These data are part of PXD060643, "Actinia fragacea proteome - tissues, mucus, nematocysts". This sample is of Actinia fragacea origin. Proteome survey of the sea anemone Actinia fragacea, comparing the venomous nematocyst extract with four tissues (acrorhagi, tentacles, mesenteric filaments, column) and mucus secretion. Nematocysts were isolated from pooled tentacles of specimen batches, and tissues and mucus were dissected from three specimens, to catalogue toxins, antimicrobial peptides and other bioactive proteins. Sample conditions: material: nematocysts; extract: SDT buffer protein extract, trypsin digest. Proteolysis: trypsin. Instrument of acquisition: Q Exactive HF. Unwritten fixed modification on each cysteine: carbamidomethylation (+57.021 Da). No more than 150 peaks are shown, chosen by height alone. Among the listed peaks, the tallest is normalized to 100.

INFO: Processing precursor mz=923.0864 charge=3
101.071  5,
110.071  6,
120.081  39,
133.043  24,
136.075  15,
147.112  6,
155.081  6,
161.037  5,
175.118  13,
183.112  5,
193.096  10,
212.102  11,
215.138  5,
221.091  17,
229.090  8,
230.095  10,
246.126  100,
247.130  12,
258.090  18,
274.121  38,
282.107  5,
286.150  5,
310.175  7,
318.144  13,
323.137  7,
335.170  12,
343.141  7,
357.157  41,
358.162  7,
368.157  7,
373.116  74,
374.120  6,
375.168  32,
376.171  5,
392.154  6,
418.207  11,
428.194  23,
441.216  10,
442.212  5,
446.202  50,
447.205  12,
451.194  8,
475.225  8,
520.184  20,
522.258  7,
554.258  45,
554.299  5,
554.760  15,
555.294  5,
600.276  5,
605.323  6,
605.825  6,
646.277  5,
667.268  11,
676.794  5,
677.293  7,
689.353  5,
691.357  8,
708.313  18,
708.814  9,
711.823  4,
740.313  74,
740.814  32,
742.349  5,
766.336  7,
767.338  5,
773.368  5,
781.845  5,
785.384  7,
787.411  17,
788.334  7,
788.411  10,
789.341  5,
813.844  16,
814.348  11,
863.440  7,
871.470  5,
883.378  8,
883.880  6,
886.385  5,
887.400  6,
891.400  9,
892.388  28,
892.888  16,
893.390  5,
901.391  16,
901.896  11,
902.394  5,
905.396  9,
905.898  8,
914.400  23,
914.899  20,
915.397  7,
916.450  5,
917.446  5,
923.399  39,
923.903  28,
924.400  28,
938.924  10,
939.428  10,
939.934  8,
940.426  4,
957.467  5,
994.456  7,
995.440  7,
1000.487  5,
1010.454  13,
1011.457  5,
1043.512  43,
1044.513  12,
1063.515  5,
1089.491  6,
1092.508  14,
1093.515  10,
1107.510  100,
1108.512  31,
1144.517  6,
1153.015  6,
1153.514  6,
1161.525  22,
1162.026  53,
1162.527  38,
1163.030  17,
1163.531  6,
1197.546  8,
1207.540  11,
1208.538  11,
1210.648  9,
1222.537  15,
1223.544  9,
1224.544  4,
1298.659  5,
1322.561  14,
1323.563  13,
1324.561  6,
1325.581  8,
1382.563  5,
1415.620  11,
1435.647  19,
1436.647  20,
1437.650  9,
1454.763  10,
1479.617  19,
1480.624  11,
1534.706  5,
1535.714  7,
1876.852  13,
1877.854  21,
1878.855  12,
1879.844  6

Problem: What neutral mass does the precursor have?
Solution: The neutral mass is 2766.237 Da, from (m/z − 1.00728) × 3.

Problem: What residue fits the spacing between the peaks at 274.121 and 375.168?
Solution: Difference 101.047, in line with threonine (T) (residue mass 101.048).

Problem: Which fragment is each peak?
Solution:
147.112: y1 +K
310.175: y2 +Y
441.216: y3 +M
554.299: y4 +L
691.357: y5 +H
863.440: y7 +AT
1092.508: y10 +GGD
1207.540: y11 +D
1322.561: y12 +D
1435.647: y13 +L
1534.706: y14 +V
1876.852: y17 +PNM
938.924: y17²⁺
1161.525: y21²⁺
274.121: b2 +CI
375.168: b3 +T
446.202: b4 +A
600.276: b6 +PG
891.400: b8 +YQ
1153.015: y21-NH3²⁺
357.157: b3-H2O
428.194: b4-H2O
133.043: a1
246.126: a2
418.207: a4
318.144: internal PGY
343.141: internal PNM
442.212: internal PNMV
555.294: internal PNMVL
101.071: imm Q
110.071: imm H
136.075: imm Y
247.130: a2+i
358.162: b3-H2O+i
376.171: b3+i
447.205: b4+i
939.428: y17²⁺+i
939.934: y17²⁺+2i
1093.515: y10+i
1153.514: y21-NH3²⁺+i
1162.026: y21²⁺+i
1162.527: y21²⁺+2i
1163.030: y21²⁺+3i
1208.538: y11+i
1323.563: y12+i
1324.561: y12+2i
1436.647: y13+i
1437.650: y13+2i
1535.714: y14+i
1877.854: y17+i
1878.855: y17+2i
1879.844: y17+3i

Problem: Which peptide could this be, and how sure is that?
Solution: CITAPGYQPNMVLDDGGDATHLMYK (0.99)

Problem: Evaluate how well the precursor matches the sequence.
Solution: m/z (calc) = 923.0890; error = -2.8 ppm.

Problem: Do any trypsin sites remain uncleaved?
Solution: Missed cleavages: none.

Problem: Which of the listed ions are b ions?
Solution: b2, b3, b4, b6 and b8.